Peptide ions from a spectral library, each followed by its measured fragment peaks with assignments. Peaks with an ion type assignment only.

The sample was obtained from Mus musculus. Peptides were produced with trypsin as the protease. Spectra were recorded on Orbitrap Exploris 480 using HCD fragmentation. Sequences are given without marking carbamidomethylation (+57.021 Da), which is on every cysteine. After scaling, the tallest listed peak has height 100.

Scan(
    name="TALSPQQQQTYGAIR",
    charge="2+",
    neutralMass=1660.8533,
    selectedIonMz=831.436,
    mz=[145.097, 173.092, 175.119, 201.123, 226.119, 268.169, 286.176, 288.206, 313.154, 354.178, 355.197, 359.242, 373.210, 416.262, 482.238, 579.325, 587.811, 596.806, 610.297, 636.823, 645.334, 679.853, 680.369, 688.850, 736.379, 808.434, 822.434, 822.922, 936.490, 1046.529, 1064.553, 1192.598, 1289.661, 1376.698, 1489.792],
    h=[10, 26, 11, 12, 12, 2, 16, 4, 2, 7, 8, 3, 15, 9, 3, 9, 4, 3, 3, 17, 100, 2, 16, 30, 4, 16, 6, 5, 22, 2, 26, 10, 77, 23, 3],
    ion=["a2", "b2", "y1", "internal LS", "internal PQ", "b3-H2O", "b3", "y2", "internal SPQ", "internal PQQ", "b4-H2O", "y3", "b4", "y4", "internal PQQQ", "y5", "y10-H2O²⁺", "y10²⁺", "internal PQQQQ", "y11-NH3²⁺", "y11²⁺", "y12-H2O²⁺", "y6", "y12²⁺", "y13-H2O²⁺", "y7", "p-H2O²⁺", "p-NH3²⁺", "y8", "y9-H2O", "y9", "y10", "y11", "y12", "y13"]
)
Confidence: firm, 99%

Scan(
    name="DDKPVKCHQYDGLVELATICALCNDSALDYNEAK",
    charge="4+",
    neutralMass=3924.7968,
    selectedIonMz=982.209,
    mz=[129.102, 130.087, 133.043, 147.113, 218.150, 232.076, 274.122, 345.160, 347.192, 390.109, 461.234, 595.613, 624.302, 633.312, 633.647, 656.989, 690.670, 693.806, 700.295, 739.326, 756.842, 778.863, 828.395, 852.408, 892.919, 923.450, 949.460, 984.982, 1010.478, 1026.501, 1035.511, 1083.045, 1092.059, 1125.510, 1163.064, 1172.047, 1207.579, 1222.527, 1239.550, 1255.628, 1264.127, 1382.550, 1399.585, 1512.670, 1583.707, 1743.730],
    h=[17, 9, 39, 19, 21, 13, 9, 18, 14, 14, 35, 13, 40, 17, 23, 22, 26, 11, 21, 71, 11, 26, 39, 54, 100, 40, 51, 82, 58, 87, 68, 39, 36, 36, 14, 24, 57, 10, 70, 13, 38, 31, 76, 24, 11, 18],
    ion=["y1-H2O", "y1-NH3", "imm. C(cam)", "y1", "y2", "internal CA", "internal IC", "internal ICA", "y3", "internal CND", "y4", "b15³⁺", "y5", "b16³⁺", "b16³⁺ 13C", "b17³⁺", "b18³⁺", "b11²⁺", "y12²⁺", "y6", "y13²⁺", "b13²⁺", "b14²⁺", "y7", "b15²⁺", "y8", "b16²⁺", "b17²⁺", "y9", "b18-H2O²⁺", "b18²⁺", "b19-H2O²⁺", "b19²⁺", "y10", "b20-H2O²⁺", "b20²⁺", "b21²⁺", "y11-NH3", "y11", "b22-NH3²⁺", "b22²⁺", "y12-NH3", "y12", "y13", "y14", "y15"]
)
Confidence: firm, 99%

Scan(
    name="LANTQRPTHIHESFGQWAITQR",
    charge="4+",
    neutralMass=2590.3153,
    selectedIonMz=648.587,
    mz=[110.071, 120.081, 157.134, 159.092, 175.119, 185.129, 259.159, 303.179, 379.205, 404.226, 517.310, 588.347, 635.346, 699.866, 734.377, 743.381, 774.427, 803.078, 803.409, 807.909, 816.914, 817.410, 836.429, 845.427, 900.942, 909.458, 959.498, 1002.499, 1002.999, 1019.543, 1038.020, 1132.628],
    h=[6, 7, 17, 100, 11, 10, 4, 9, 10, 53, 82, 80, 10, 11, 6, 14, 38, 7, 13, 7, 9, 12, 5, 29, 8, 99, 6, 7, 11, 5, 7, 10],
    ion=["imm. H", "imm. F", "a2", "imm. W", "y1", "b2", "y4²⁺", "y2", "y6-NH3²⁺", "y3", "y4", "y5", "b11²⁺", "b12²⁺", "b13-H2O²⁺", "b13²⁺", "y6", "y20³⁺", "y20³⁺ 13C", "b14-H2O²⁺", "b14²⁺", "b14²⁺ 13C", "b15-H2O²⁺", "b15²⁺", "b16-NH3²⁺", "b16²⁺", "y8", "b17²⁺", "b17²⁺ 13C", "b9", "b18²⁺", "b10"]
)
Confidence: firm, 99%

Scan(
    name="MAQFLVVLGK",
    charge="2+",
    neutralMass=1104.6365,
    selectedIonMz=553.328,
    mz=[120.081, 129.102, 130.086, 147.113, 175.090, 186.125, 200.103, 203.084, 204.135, 213.161, 317.218, 331.145, 360.228, 416.288, 452.289, 515.355, 628.440, 775.507, 886.551, 903.569, 974.604],
    h=[51, 34, 13, 41, 67, 11, 12, 34, 37, 10, 40, 36, 20, 39, 10, 36, 35, 100, 17, 35, 37],
    ion=["imm. F", "y1-H2O", "y1-NH3", "y1", "a2", "y2-H2O", "internal AQ", "b2", "y2", "internal LV", "y3", "b3", "internal FLV", "y4", "y8²⁺", "y5", "y6", "y7", "y8-NH3", "y8", "y9"]
)
Confidence: firm, 99%

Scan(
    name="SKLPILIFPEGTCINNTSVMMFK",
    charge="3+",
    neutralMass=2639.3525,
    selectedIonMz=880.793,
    mz=[120.081, 129.102, 130.087, 133.043, 147.113, 183.150, 199.109, 211.145, 216.135, 227.104, 227.177, 294.182, 311.209, 324.228, 329.219, 425.223, 437.312, 539.356, 556.263, 584.380, 624.447, 652.438, 655.339, 719.891, 742.362, 765.526, 843.409, 855.888, 856.390, 864.892, 912.591, 929.917, 938.425, 957.452, 1054.481, 1071.498, 1138.685, 1167.557, 1184.583, 1195.705, 1344.610, 1456.807, 1502.701, 1728.783],
    h=[28, 27, 8, 21, 18, 13, 7, 17, 25, 10, 7, 38, 14, 31, 29, 27, 26, 14, 35, 16, 7, 37, 14, 7, 23, 88, 41, 8, 18, 57, 56, 15, 69, 43, 19, 100, 10, 14, 26, 8, 18, 8, 14, 12],
    ion=["imm. F", "y1-H2O", "y1-NH3", "imm. C(cam)", "y1", "internal LP-CO", "b2-NH3", "internal LP", "b2", "internal PE", "internal IL", "y2", "b3-H2O", "internal LPI", "b3", "y3", "internal LPIL", "b5", "y4", "internal PILIF", "a6", "b6", "y5", "b13-H2O²⁺", "y6", "b7", "y7", "y15-H2O²⁺", "y15-NH3²⁺", "y15²⁺", "b8", "y16-NH3²⁺", "y16²⁺", "y8", "y9-NH3", "y9", "b10", "y10-NH3", "y10", "b11", "y11", "b13", "y13", "y15"]
)
Confidence: firm, 99%